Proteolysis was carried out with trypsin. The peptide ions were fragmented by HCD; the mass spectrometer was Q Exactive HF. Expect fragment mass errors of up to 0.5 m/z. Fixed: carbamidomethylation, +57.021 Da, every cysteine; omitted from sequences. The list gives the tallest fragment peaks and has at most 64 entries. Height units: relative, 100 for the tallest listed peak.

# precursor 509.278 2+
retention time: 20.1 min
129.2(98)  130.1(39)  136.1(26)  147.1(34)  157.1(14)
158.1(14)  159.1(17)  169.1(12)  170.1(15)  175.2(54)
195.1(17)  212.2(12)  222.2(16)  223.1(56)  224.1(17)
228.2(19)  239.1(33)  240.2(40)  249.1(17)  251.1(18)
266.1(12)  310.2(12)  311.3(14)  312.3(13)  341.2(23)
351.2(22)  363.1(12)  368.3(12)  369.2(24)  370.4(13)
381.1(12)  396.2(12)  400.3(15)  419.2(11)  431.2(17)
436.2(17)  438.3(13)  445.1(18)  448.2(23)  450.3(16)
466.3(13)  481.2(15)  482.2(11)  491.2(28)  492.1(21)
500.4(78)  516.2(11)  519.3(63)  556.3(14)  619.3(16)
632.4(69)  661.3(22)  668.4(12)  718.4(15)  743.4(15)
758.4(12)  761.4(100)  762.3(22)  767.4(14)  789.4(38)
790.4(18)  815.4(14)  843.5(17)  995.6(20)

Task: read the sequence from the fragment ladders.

For precursor m/z 509.278 and charge 2+: neutral mass 1016.541 Da.

For the y series, read from the C-terminus and start from water plus a proton (19.018):
y1 175.2: +156.2 = R
y3 448.2: +273.0 = a gap (could be C(+57.02) + L/I, or S + W, in either order)
y4 519.3: +71.1 = A
y5 632.4: +113.1 = L/I
y6 761.4: +129.0 = E
Whole peptide (MH+) minus the last y ion: 256.1 = a gap consistent with K/Q + K/Q

Combined: <gap 256.1>ELA<gap 273.0>R. These steps give only the mass of each gap. Read L as L or I.

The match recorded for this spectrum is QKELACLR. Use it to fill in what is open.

The gap of 256.1 is QK, calculated 256.154.
The gap of 273.0 is C[Carbamidomethyl]L, calculated 273.115.
Calculated mass 1016.544 Da; observed 1016.541 Da.

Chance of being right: 99%
Fragment assignments: y1-H2O (157.1), y1-NH3 (158.1), y1 (175.2), b2-H2O (239.1), b2-NH3 (240.2), b3-NH3 (369.2), y3-NH3 (431.2), y3 (448.2), b4-H2O (481.2), p-H2O(2+) (500.4), y4 (519.3), y5 (632.4), y6-H2O (743.4), y6 (761.4), y6 M+1 (762.3), b7 (843.5)